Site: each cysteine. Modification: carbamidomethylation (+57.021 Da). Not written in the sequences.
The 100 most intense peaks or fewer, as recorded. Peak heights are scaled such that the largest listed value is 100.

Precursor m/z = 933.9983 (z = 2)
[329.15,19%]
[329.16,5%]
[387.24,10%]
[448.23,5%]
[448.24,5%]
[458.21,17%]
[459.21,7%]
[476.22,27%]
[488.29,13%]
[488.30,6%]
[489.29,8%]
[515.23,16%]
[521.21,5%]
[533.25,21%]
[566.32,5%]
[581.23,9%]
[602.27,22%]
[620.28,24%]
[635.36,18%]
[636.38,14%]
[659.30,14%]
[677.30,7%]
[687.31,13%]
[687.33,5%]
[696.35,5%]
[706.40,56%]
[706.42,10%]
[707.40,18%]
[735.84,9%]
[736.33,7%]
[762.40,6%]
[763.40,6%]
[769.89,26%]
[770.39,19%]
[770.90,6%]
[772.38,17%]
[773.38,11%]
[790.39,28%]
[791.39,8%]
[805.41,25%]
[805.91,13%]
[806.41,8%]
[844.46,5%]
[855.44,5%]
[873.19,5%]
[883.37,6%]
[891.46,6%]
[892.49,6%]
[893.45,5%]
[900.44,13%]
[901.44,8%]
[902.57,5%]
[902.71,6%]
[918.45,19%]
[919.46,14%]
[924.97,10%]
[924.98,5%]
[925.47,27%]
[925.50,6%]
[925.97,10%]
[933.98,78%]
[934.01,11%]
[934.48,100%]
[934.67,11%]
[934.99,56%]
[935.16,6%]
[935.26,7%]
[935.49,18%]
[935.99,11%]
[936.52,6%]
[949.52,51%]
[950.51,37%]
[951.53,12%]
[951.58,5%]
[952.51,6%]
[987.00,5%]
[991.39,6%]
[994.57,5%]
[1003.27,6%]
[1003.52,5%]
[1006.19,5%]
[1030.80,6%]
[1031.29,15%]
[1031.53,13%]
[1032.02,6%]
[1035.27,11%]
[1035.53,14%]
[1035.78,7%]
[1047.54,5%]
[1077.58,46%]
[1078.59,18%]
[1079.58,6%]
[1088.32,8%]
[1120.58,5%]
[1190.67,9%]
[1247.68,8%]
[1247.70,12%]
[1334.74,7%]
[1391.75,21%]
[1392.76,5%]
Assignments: 387.24: y3 +LVR, 488.29: y4 +T, 635.36: y5 +F, 706.40: y6 +A, 892.49: y7 +W, 949.52: y8 +G, 1077.58: y9 +Q, 1190.67: y10 +L, 1247.70: y11 +G, 1334.74: y12 +S, 1391.75: y13 +G, 696.35: y13^2, 769.89: y14^2 +F, 805.41: y15^2 +A, 329.15: b4, 476.22: b5 +F, 533.25: b6 +G, 620.28: b7 +S, 677.30: b8 +G, 790.39: b9 +L, 918.45: b10 +Q, 458.21: b5-H2O, 515.23: b6-H2O, 602.27: b7-H2O, 659.30: b8-H2O, 772.38: b9-H2O, 900.44: b10-H2O, 448.23: a5, 924.97: parent-H2O^2, 773.38: b9-H2O iso1, 791.39: b9 iso1, 919.46: b10 iso1, 950.51: y8 iso1, 1078.59: y9 iso1, 1392.76: y13 iso1
Top hit: GTVAFGSGLQGWAFTLVR - very strong, 99%
Calculated mass: 1865.9788 Da
Precursor mass error: +1.7 ppm
Intensity explained: 47%
Cleavages seen: 13 of 17
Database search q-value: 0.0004
Protein: Elongation factor 2 (EF2, Q9M655)
Residues the ladder does not order: G1-V3, L16-R18

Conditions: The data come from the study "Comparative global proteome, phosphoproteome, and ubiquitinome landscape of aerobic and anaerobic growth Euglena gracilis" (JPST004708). The sample is from Euglena gracilis. Protease used: trypsin. Fragment m/z values are accurate only to about 0.5.